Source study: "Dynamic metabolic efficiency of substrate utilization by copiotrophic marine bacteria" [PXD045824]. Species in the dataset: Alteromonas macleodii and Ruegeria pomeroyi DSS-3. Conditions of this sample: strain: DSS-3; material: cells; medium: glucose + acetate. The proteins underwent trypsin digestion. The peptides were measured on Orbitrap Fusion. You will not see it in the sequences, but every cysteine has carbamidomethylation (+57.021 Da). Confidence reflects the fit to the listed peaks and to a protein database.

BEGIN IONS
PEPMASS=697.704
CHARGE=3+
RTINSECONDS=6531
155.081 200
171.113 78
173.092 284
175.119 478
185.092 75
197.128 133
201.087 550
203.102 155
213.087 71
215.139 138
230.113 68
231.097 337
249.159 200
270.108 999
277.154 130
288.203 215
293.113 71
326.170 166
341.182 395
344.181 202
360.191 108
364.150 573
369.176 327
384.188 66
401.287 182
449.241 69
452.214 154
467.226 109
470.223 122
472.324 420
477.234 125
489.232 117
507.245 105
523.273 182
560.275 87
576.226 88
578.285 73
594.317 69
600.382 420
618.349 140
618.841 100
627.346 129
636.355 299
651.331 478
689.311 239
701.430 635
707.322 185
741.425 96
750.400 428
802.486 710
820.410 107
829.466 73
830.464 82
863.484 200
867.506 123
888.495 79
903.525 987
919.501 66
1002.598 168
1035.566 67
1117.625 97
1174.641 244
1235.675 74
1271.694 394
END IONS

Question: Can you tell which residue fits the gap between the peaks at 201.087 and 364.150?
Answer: A residue mass of 163.063, that of tyrosine (Y), matches the observed gap of 163.063.

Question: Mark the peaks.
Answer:
int. PG: 155.081
a2: 173.092
y1: 175.119
int. TT-H2O: 185.092
int. LT-H2O: 197.128
b2: 201.087
int. TT: 203.102
int. TE-H2O: 213.087
int. LT: 215.139
int. TQ: 230.113
int. TE: 231.097
int. YL-CO: 249.159
int. PGD: 270.108
int. YL: 277.154
y2: 288.203
int. EY: 293.113
int. LTE-H2O: 326.170
int. LTE: 344.181
b3: 364.150
int. PGDV: 369.176
y3: 401.287
a4: 449.241
int. PGDVT: 470.223
y4: 472.324
b4: 477.234
int. EYLT: 507.245
b5-H2O: 560.275
b5: 578.285
y5: 600.382
y12-H2O^2: 627.346
y12^2: 636.355
b6-H2O: 689.311
y6: 701.430
b6: 707.322
b7: 820.410
y8: 903.525
y9: 1002.598
y10: 1117.625
y11: 1174.641
y12: 1271.694

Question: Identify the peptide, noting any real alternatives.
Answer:
1. AEYLTEIPGDVTTTQALIR | high
Likely co-fragmented peptide: YGIENLANLDKVPASGATLIVGAPNHR, 4+, precursor 698.38. Ions: y4 523.273, y6 651.331, y7 750.400, y8 863.484